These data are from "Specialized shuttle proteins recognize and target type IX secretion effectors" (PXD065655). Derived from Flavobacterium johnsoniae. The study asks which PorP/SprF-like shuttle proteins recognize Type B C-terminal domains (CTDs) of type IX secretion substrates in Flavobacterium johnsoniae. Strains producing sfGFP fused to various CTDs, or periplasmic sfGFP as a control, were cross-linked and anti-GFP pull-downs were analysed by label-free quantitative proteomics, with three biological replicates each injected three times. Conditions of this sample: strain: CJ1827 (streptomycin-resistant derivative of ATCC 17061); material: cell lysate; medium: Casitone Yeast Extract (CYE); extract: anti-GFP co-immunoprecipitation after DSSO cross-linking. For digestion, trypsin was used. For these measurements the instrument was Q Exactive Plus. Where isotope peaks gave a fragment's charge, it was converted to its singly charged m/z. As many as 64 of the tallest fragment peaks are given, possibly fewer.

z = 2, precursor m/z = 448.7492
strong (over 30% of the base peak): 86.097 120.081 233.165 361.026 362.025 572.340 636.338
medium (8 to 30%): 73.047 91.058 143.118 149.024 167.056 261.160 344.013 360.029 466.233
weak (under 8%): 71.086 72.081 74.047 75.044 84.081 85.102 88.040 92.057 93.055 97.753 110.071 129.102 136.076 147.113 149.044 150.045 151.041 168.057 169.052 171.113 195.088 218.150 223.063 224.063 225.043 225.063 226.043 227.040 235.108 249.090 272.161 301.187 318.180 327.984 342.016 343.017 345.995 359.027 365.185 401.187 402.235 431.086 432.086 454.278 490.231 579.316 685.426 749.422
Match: FLGITM(+15.99)AK, probability 99%
Modifications: oxidation on M6
Chemical formula: C41H69N9O11S
Calculated monoisotopic mass: 895.4837 Da
Precursor error: +0.1 ppm
Backbone bonds with an ion: 7 of 7
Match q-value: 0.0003
Observed mass: 895.484 Da
Order not shown by the fragments: none
Fragment assignments:
y(1): 147.113
y(2): 218.150
y(3): 365.185
y(4): 466.233
y(5): 579.316
y(6): 636.338
y(7): 749.422
b(2): 261.160
b(3): 318.180
y(1)-H2O: 129.102
y(3)-CH4SO: 301.187
y(4)-CH4SO: 402.235
y(6)-CH4SO: 572.340
y(7)-CH4SO: 685.426
a(2): 233.165
int. LG-CO: 143.118
int. LG: 171.113
int. TM(+15.99): 249.090
int. GIT: 272.161
imm K-NH3: 84.081
imm L/I: 86.097
imm F: 120.081